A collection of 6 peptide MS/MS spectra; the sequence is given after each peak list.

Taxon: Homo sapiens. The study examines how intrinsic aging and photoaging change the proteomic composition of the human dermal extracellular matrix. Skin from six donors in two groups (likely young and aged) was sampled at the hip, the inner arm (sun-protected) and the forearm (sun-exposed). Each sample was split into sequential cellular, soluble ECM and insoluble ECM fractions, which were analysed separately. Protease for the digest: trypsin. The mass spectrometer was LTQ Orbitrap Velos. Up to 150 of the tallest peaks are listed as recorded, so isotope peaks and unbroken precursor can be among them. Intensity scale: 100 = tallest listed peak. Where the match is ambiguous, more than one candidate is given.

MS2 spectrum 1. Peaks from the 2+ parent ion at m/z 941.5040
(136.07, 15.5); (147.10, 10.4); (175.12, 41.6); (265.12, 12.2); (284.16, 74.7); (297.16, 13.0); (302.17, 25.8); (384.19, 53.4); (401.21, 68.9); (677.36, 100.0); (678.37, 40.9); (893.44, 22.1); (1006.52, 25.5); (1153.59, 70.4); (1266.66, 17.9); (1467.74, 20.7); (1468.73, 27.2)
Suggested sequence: STLINSLFLTDLYPER
Match probability: 99%
Explained intensity: 94%
What each peak is:
  175.12 y1
  401.21 y3
  677.36 y5
  893.44 y7
  1006.52 y8
  1153.59 y9
  1266.66 y10
  1467.74 y12
  302.17 b3
  384.19 y3-NH3
  284.16 b3-H2O
  136.07 Y immonium
  678.37 y5 isotope
  1468.73 y12 isotope

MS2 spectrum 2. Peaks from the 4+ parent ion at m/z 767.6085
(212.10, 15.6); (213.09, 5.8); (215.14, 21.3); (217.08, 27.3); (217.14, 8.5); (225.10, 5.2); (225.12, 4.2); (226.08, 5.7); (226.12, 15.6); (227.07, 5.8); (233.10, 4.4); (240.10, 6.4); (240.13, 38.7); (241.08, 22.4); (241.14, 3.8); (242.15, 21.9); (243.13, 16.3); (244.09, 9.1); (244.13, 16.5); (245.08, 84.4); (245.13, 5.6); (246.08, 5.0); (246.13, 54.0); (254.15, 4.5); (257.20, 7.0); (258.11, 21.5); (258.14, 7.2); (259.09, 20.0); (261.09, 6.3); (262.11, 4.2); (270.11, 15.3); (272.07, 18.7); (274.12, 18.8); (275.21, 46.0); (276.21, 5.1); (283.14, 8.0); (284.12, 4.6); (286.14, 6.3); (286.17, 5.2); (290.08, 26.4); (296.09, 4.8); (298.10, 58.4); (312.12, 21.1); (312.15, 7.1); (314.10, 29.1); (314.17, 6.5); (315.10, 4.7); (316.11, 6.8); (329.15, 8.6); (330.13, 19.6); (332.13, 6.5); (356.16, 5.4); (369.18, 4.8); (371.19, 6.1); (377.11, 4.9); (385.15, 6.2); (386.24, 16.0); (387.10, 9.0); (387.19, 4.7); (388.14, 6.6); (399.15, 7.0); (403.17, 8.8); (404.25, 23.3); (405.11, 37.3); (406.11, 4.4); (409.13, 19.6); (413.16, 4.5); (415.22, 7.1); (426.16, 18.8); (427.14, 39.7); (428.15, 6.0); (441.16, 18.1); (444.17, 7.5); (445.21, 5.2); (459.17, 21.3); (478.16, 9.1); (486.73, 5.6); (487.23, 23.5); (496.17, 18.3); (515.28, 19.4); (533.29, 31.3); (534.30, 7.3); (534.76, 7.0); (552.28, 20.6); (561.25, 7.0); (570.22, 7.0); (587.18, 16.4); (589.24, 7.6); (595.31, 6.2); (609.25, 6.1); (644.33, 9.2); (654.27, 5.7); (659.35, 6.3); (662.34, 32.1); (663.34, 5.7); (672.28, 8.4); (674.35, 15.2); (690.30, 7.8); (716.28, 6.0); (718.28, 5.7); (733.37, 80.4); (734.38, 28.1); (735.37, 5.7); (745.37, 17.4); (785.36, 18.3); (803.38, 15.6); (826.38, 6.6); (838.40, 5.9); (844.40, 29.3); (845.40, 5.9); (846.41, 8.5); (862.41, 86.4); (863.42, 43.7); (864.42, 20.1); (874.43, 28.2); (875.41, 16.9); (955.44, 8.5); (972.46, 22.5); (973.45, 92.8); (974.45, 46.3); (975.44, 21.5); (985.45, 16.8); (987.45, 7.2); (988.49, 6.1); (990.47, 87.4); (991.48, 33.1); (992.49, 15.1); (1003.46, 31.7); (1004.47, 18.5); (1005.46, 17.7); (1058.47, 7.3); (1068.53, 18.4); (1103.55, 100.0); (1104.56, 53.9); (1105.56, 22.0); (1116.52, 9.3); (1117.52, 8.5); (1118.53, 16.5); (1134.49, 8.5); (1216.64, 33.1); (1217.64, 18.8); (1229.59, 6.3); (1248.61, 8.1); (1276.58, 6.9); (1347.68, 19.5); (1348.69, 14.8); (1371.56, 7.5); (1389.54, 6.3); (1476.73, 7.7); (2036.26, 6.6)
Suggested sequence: EADEC[+57.0215]IESEDKTLAEMLLQEAEEEKK
Match probability: 90%
Explained intensity: 70%
What each peak is:
  275.21 y2
  404.25 y3
  533.29 y4
  662.34 y5
  733.37 y6
  862.41 y7
  990.47 y8
  1103.55 y9
  552.28 y9++
  1216.64 y10
  1347.68 y11
  674.35 y11++
  1476.73 y12
  316.11 b3
  257.20 y2-H2O
  386.24 y3-H2O
  515.28 y4-H2O
  258.14 y4-H2O++
  644.33 y5-H2O
  844.40 y7-H2O
  972.46 y8-H2O
  973.45 y8-NH3
  486.73 y8-H2O++
  487.23 y8-NH3++
  298.10 b3-H2O
  427.14 b4-H2O
  587.18 b5-H2O
  1389.54 b12-H2O
  215.14 TL internal
  217.08 ES internal
  217.14 ML-CO internal
  225.12 IE-H2O internal
  227.07 DE-H2O internal
  233.10 EM-CO internal
  240.10 QE-H2O internal
  241.08 EE-H2O internal
  242.15 LQ internal
  243.13 IE internal
  244.13 DK internal
  245.08 DE internal
  245.13 ML internal
  246.13 C[+57.0215]I-CO internal
  258.11 QE internal
  259.09 EE internal
  261.09 EM internal
  272.07 EC[+57.0215]-H2O internal
  274.12 C[+57.0215]I internal
  286.17 TLA internal
  290.08 EC[+57.0215] internal
  312.12 EAE-H2O internal
  314.17 LAE internal
  329.15 QEA internal
  330.13 EAE internal
  332.13 AEM internal
  369.18 EEK-H2O internal
  371.19 LQE internal
  387.10 DEC[+57.0215]-H2O internal
  387.19 EEK internal
  388.14 EEE internal
  403.17 EC[+57.0215]I internal
  405.11 DEC[+57.0215] internal
  415.22 TLAE internal
  445.21 LAEM internal
  459.17 EAEE internal
  246.08 DE internal isotope
  276.21 y2 isotope
  406.11 DEC[+57.0215] internal isotope
  428.15 b4-H2O isotope
  534.30 y4 isotope
  663.34 y5 isotope
  845.40 y7-H2O isotope
  863.42 y7 isotope
  864.42 y7 2nd isotope
  974.45 y8-NH3 isotope
  991.48 y8 isotope
  1104.56 y9 isotope
  1105.56 y9 2nd isotope
  1217.64 y10 isotope
  1348.69 y11 isotope

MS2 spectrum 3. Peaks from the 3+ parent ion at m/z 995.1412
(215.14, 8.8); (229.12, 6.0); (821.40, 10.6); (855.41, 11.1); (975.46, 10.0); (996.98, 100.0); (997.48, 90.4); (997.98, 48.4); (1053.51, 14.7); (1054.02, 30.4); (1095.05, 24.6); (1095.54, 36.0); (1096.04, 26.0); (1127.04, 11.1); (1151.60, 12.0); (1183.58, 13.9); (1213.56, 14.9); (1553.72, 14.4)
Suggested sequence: LENNM[+15.9949]LM[+15.9949]LPSVRPQDAGTYVC[+57.0215]TATNR
Match probability: 90%
Explained intensity: 94%
What each peak is:
  821.40 y7
  1213.56 y11
  1553.72 y14
  855.41 y15++
  996.98 y18++
  1053.51 y19++
  1127.04 y20++
  1183.58 y21++
  1095.05 y20-CH4SO++
  215.14 a2
  997.48 y18++ isotope
  997.98 y18++ 2nd isotope
  1054.02 y19++ isotope
  1095.54 y20-CH4SO++ isotope
  1096.04 y20-CH4SO++ 2nd isotope

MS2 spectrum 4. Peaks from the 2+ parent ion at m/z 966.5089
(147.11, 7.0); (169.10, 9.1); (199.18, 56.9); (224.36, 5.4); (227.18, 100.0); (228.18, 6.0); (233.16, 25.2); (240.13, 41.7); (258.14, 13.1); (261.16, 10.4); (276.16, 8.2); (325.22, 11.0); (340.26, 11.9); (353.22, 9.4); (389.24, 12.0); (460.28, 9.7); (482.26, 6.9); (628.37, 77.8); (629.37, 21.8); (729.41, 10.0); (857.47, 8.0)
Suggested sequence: LLLFSDGNSQGATPAAIEK
Match probability: 99%
Explained intensity: 96%
What each peak is:
  147.11 y1
  276.16 y2
  389.24 y3
  460.28 y4
  628.37 y6
  729.41 y7
  857.47 y9
  227.18 b2
  340.26 b3
  258.14 y2-H2O
  199.18 a2
  169.10 PA internal
  233.16 LF-CO internal
  240.13 PAA internal
  261.16 LF internal
  353.22 PAAI internal
  482.26 PAAIE internal
  228.18 b2 isotope
  629.37 y6 isotope

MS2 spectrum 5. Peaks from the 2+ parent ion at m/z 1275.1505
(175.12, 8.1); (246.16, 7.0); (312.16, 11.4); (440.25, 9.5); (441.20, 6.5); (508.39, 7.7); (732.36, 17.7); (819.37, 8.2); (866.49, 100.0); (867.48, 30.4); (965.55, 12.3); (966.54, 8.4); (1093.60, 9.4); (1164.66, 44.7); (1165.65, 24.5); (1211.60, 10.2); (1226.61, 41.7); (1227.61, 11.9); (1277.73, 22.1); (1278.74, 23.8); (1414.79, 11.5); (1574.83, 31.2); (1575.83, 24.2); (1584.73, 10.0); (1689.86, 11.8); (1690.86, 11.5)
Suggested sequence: KPVDEYKDC[+57.0215]HLAQVPSHTVVAR
Match probability: 99%
Explained intensity: 80%
What each peak is:
  175.12 y1
  246.16 y2
  866.49 y8
  965.55 y9
  1093.60 y10
  1164.66 y11
  1277.73 y12
  1414.79 y13
  1574.83 y14
  1689.86 y15
  440.25 b4
  732.36 b6
  1584.73 b13
  312.16 PVD internal
  441.20 PVDE internal
  867.48 y8 isotope
  966.54 y9 isotope
  1278.74 y12 isotope
  1575.83 y14 isotope
  1690.86 y15 isotope

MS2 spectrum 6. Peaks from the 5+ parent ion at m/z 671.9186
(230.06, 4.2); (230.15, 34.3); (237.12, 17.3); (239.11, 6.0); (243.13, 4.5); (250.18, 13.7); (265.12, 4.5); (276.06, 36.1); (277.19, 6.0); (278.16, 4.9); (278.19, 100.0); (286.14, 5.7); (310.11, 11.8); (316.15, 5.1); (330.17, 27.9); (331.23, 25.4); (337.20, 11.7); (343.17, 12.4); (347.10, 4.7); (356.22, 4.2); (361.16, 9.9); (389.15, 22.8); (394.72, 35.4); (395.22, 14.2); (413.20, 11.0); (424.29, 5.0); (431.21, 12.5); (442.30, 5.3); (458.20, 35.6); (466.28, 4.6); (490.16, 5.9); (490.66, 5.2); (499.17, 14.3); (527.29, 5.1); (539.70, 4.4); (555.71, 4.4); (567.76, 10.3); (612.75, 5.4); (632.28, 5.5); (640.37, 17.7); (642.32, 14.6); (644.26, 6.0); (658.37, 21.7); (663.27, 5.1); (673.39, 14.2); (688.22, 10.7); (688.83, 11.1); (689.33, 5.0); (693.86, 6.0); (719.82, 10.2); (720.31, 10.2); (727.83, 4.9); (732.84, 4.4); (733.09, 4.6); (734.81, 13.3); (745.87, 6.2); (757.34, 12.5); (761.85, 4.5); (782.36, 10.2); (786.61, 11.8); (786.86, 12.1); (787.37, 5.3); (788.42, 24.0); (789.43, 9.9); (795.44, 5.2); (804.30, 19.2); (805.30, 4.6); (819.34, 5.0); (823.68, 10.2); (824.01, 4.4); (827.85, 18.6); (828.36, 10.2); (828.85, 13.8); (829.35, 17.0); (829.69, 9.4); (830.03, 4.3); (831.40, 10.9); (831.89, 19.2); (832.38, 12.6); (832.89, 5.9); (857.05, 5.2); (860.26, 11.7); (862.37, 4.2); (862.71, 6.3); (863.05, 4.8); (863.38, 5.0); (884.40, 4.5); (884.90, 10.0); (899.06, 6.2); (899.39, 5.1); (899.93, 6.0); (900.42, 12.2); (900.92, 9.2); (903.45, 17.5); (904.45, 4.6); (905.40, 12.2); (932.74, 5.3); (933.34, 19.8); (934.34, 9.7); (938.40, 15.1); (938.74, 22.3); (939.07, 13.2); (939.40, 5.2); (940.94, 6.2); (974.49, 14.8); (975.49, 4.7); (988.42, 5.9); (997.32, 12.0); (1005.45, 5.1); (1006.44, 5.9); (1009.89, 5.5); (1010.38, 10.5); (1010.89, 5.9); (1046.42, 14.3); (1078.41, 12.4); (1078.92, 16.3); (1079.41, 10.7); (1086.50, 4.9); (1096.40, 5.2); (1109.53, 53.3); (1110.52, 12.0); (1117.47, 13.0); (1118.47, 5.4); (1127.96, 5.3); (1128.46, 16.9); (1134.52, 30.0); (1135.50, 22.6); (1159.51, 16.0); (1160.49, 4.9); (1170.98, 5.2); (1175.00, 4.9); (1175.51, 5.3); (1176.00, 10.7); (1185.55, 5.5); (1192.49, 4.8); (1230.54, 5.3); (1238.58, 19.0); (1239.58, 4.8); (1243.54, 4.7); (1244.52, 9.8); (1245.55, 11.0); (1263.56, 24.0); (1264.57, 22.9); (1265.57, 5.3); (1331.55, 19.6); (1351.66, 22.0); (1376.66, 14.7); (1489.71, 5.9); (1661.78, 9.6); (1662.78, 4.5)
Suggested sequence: LVTDLTKVHTEC[+57.0215]C[+57.0215]HGDLLEC[+57.0215]ADDRADLAK
Match probability: 90%
Explained intensity: 31%
What each peak is:
  331.23 y3
  337.20 y6++
  788.42 y7
  394.72 y7++
  903.45 y8
  974.49 y9
  1134.52 y10
  567.76 y10++
  1263.56 y11
  632.28 y11++
  1376.66 y12
  688.83 y12++
  1661.78 y15
  831.40 y15++
  899.93 y16++
  1175.00 y20++
  1243.54 y21++
  829.35 y21+++
  862.37 y22+++
  1245.55 y11-H2O
  286.14 GDL internal
  310.11 HGD internal
  316.15 VTD internal
  330.17 TDL internal
  343.17 DRA internal
  347.10 C[+57.0215]AD internal
  356.22 LLE internal
  431.21 TDLT internal
  442.30 LTKV internal
  458.20 ADDR internal
  466.28 TKVH internal
  395.22 y7++ isotope
  689.33 y12++ isotope
  789.43 y7 isotope
  829.69 y21+++ isotope
  830.03 y21+++ 2nd isotope
  862.71 y22+++ isotope
  863.05 y22+++ 2nd isotope
  863.38 y22+++ 3rd isotope
  904.45 y8 isotope
  975.49 y9 isotope
  1175.51 y20++ isotope
  1176.00 y20++ 2nd isotope
  1264.57 y11 isotope
  1265.57 y11 2nd isotope
  1662.78 y15 isotope